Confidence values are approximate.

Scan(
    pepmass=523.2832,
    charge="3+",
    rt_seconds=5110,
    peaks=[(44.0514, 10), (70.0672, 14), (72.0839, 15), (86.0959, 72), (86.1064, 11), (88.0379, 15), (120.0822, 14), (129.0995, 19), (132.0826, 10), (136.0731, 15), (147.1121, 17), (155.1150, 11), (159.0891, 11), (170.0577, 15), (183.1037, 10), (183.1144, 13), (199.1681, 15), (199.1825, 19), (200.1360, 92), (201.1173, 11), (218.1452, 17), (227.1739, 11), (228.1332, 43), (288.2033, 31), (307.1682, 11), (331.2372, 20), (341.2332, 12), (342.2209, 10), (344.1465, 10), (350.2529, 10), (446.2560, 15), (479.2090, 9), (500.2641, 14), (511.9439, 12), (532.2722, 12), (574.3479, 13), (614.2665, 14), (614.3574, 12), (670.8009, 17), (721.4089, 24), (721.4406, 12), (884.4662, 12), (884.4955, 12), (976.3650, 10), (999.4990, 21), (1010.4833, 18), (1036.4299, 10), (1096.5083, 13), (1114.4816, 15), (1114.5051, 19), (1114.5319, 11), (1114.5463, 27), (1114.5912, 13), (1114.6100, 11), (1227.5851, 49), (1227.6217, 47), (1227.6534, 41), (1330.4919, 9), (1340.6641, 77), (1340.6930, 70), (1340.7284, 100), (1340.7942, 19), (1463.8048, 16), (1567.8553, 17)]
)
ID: NLLLDDYFKDIAK
Probability: 99%
Formula: C73H114N16O22; Calculated mass: 1566.8294 Da; Matched intensity: 46%; Cleavages seen: 11 of 12; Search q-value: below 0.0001; From protein: 6-phosphogluconate dehydrogenase, decarboxylating (Lreu_1766, A5VMD1); Species: Limosilactobacillus reuteri; Precursor neutral mass: 1566.828 Da; Residues whose order the peaks leave open: N1-L2
Annotated peaks: a2 200.1360, Imm-L/I 86.0959, y11 1340.6930, y10 1227.6217, b2 228.1332, y9 1114.5463, y6 721.4089, y8 999.4990, y3 331.2372, y1-H2O 129.0995, internal-LL-CO 199.1825, y2 218.1452, y1 147.1121, Imm-D 88.0379, Imm-Y 136.0731, y4 446.2560, Imm-F 120.0822, y8++ 500.2641, y9-H2O 1096.5083, y5 574.3479, y7 884.4955, y2-NH3 201.1173, internal-LL 227.1739, internal-LDD 344.1465

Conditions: The protein sample was treated with trypsin for digestion. MS used: TripleTOF 5600.